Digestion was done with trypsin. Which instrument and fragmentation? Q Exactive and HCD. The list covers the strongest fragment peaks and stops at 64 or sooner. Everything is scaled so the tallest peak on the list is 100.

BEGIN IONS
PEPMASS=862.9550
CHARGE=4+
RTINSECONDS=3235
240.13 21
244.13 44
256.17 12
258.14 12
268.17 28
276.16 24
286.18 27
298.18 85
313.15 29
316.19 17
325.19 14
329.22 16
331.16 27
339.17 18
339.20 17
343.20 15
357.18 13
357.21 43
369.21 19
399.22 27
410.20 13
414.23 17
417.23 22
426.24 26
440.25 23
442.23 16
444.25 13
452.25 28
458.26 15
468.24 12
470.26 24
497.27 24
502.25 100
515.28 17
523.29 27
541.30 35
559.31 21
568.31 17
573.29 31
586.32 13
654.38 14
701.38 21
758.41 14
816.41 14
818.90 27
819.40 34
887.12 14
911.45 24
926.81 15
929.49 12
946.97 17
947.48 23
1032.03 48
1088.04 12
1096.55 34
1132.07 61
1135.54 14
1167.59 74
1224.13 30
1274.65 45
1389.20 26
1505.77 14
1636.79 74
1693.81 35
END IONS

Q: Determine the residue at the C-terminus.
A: Lysine, i.e. K.

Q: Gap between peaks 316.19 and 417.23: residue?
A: The step is 101.04; threonine (T) has residue mass 101.05 and matches it.

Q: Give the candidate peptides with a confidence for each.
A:
  TTLTAAITQTLAAEGLAK[+57.0215]PQGYFDIDKAPEEK	probable, 90%

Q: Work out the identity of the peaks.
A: [(244.13, "int(DK)"), (256.17, "int(AAI)"), (258.14, "y2-H2O"), (268.17, "int(LTA-H2O)"), (276.16, "y2"), (286.18, "int(LTA)"), (298.18, "b3-H2O"), (313.15, "int(TQT-H2O)"), (316.19, "b3"), (325.19, "int(ITQ-H2O)"), (331.16, "int(TQT)"), (343.20, "int(ITQ)"), (357.21, "int(IDK)"), (399.22, "b4-H2O"), (414.23, "int(AITQ)"), (417.23, "b4"), (426.24, "int(KAPE)"), (444.25, "int(ITQT)"), (470.26, "b5-H2O"), (502.25, "y4"), (541.30, "b6-H2O"), (559.31, "b6"), (573.29, "y5"), (654.38, "b7-H2O"), (701.38, "y6"), (816.41, "y7"), (818.90, "y14^2"), (819.40, "y14^2 isotope"), (911.45, "y15^2"), (929.49, "y8"), (946.97, "y16^2"), (947.48, "y16^2 isotope"), (1032.03, "y18^2"), (1088.04, "y19-NH3^2"), (1096.55, "y19^2"), (1132.07, "y20^2"), (1167.59, "y21^2"), (1224.13, "y22^2"), (1274.65, "y23^2"), (1389.20, "y25^2"), (1636.79, "y14")]